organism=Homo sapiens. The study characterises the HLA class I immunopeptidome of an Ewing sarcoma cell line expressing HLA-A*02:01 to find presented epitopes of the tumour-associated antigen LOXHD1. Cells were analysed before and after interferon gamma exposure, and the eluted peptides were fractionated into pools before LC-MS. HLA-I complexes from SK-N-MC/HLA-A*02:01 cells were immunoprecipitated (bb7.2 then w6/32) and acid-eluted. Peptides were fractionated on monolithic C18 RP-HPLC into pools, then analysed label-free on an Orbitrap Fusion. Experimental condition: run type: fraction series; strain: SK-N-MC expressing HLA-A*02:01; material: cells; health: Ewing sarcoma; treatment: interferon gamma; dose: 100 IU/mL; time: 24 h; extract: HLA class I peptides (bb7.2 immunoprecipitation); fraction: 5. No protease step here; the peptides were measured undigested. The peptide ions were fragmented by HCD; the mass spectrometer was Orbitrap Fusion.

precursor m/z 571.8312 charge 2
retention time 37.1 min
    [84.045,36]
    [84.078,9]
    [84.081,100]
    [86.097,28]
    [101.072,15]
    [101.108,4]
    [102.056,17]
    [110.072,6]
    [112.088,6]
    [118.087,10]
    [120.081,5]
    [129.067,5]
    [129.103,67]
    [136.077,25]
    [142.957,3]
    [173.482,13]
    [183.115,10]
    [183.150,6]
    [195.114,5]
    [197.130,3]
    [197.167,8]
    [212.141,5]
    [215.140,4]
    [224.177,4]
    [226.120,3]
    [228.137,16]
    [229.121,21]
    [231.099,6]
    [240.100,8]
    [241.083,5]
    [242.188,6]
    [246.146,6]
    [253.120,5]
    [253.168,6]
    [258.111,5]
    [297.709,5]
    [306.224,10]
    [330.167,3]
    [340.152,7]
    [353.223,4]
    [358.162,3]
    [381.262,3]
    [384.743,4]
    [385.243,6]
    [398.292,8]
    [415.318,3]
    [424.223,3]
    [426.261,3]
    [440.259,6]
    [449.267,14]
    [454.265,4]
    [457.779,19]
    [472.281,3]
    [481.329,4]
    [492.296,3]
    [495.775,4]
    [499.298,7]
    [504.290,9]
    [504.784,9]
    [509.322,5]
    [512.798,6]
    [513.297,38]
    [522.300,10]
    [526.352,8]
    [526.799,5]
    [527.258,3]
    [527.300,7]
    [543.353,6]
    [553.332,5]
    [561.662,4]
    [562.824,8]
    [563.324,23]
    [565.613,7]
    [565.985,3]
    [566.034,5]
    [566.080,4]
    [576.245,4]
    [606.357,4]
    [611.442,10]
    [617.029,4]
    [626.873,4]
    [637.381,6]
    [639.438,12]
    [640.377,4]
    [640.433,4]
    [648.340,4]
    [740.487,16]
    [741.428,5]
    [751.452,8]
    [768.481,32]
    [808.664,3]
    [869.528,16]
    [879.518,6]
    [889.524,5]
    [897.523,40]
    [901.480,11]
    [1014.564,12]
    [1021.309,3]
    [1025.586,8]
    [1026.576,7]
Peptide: KLRQLEEQV - confident, 99%
Elemental formula: C49H87N15O16 | Intensity explained: 58% | Bond coverage: 8 of 8 | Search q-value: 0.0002 | Protein's organism: Homo sapiens | Measured neutral mass: 1141.648 Da | Order not fixed by the main ion series: none
Fragment assignments: 84.045 is imm. E-H2O, 84.081 is imm. K-NH3, 86.097 is imm. L/I, 101.072 is imm. Q, 101.108 is a1, 102.056 is imm. E, 112.088 is imm. R-NH3, 118.087 is y1, 224.177 is b2-H2O, 228.137 is y2-H2O, 229.121 is y2-NH3, 242.188 is b2, 246.146 is y2, 358.162 is y3-NH3, 381.262 is b3-NH3, 384.743 is b6²⁺, 398.292 is b3, 440.259 is b7-H2O²⁺, 449.267 is b7²⁺, 504.290 is b8-H2O²⁺, 504.784 is b8-NH3²⁺, 509.322 is b4-NH3, 513.297 is b8²⁺, 526.352 is b4, 527.300 is internal RQLE, 562.824 is parent-H2O²⁺, 563.324 is parent-NH3²⁺, 611.442 is a5, 639.438 is b5, 740.487 is a6, 751.452 is b6-NH3, 768.481 is b6, 869.528 is a7, 879.518 is b7-H2O, 897.523 is b7, 901.480 is y7, 1014.564 is y8, 1025.586 is b8